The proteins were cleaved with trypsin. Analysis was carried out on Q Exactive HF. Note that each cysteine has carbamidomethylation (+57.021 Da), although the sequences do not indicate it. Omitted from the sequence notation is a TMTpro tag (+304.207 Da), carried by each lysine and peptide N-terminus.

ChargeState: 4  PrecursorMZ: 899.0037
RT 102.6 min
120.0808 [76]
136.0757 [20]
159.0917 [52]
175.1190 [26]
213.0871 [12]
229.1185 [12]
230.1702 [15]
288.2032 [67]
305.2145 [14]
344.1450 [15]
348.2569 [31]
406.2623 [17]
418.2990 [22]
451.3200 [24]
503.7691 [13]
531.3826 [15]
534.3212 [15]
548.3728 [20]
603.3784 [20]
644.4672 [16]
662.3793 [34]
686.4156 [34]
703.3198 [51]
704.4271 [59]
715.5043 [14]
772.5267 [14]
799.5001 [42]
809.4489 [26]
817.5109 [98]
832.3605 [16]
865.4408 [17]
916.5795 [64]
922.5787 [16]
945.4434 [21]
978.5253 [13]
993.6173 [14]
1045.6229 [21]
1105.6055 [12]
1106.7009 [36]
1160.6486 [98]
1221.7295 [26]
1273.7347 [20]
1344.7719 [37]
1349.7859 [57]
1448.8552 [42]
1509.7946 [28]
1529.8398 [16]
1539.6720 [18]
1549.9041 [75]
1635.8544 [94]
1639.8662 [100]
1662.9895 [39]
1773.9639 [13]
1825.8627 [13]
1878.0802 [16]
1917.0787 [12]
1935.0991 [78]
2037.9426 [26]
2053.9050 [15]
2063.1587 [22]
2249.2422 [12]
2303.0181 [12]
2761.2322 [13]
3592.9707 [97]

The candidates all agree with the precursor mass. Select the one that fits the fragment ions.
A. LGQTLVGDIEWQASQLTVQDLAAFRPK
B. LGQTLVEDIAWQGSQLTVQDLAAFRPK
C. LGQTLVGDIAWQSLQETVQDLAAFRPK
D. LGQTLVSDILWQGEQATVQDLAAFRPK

B

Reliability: 0.99
Explained peaks: 120.0808 [Imm-F], 159.0917 [Imm-W], 229.1185 [internal VE], 305.2145 [intact tag], 344.1450 [internal VED], 418.2990 [b1], 451.3200 [y1], 548.3728 [y2], 603.3784 [b3], 686.4156 [b4-H2O], 704.4271 [b4], 799.5001 [b5-H2O], 817.5109 [b5], 916.5795 [b6], 922.5787 [y5], 993.6173 [y6], 1045.6229 [b7], 1106.7009 [y7], 1160.6486 [b8], 1221.7295 [y8], 1273.7347 [b9], 1344.7719 [b10], 1349.7859 [y9], 1448.8552 [y10], 1549.9041 [y11], 1662.9895 [y12], 1878.0802 [y14], 1917.0787 [y15-H2O], 1935.0991 [y15], 2063.1587 [y16], 2249.2422 [y17]